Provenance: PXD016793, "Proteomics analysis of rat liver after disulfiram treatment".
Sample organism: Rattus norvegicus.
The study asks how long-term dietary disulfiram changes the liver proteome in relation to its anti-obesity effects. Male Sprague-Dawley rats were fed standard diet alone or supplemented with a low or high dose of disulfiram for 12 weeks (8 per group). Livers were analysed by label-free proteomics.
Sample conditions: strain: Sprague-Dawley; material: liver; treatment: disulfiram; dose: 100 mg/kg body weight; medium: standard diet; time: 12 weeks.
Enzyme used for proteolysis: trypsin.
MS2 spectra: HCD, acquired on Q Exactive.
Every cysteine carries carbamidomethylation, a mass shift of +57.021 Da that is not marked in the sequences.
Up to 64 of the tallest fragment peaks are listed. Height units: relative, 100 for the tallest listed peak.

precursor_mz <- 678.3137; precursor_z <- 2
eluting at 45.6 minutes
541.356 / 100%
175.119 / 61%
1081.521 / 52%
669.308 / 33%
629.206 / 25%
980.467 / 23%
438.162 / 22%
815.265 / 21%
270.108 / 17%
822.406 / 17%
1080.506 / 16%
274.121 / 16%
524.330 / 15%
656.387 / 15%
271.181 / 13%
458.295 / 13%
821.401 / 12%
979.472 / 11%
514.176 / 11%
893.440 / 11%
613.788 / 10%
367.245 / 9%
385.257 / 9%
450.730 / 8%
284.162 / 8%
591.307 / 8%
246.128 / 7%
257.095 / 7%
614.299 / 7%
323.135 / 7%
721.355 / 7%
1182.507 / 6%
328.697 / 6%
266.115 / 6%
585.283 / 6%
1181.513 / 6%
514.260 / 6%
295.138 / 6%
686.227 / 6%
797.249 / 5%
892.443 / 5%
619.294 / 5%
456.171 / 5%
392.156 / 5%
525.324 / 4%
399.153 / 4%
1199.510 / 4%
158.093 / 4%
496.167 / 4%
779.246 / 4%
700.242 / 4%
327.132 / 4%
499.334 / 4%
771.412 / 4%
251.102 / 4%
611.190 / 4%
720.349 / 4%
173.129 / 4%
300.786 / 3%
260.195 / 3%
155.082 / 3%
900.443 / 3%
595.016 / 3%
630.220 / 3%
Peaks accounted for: 175.119 y1 +R, 541.356 y4 +PLR, 656.387 y5 +D, 771.412 y6 +D, 900.443 y7 +E, 450.730 y7 2+, 585.283 y10 2+ +PGD, 613.788 y11 2+ +G, 456.171 b5, 700.242 b7 +ED, 815.265 b8 +D, 1181.513 b11 +PLR, 158.093 y1-NH3, 524.330 y4-NH3, 266.115 b3-H2O, 323.135 b4-H2O, 438.162 b5-H2O, 797.249 b8-H2O, 669.308 prec-H2O 2+, 155.082 GP internal, 270.108 PGD internal, 327.132 GPGD internal, 367.245 PLR internal, 399.153 PGDE internal, 514.176 PGDED internal, 629.206 PGDEDD internal, 1182.507 b11 M+1
Proposed peptides:
1. EGPGDEDDPLRR | confident, 99%
PTMs: none; Formula: C54H86N18O23; Backbone bonds with an ion: 7 of 11; Neutral mass: 1354.613 Da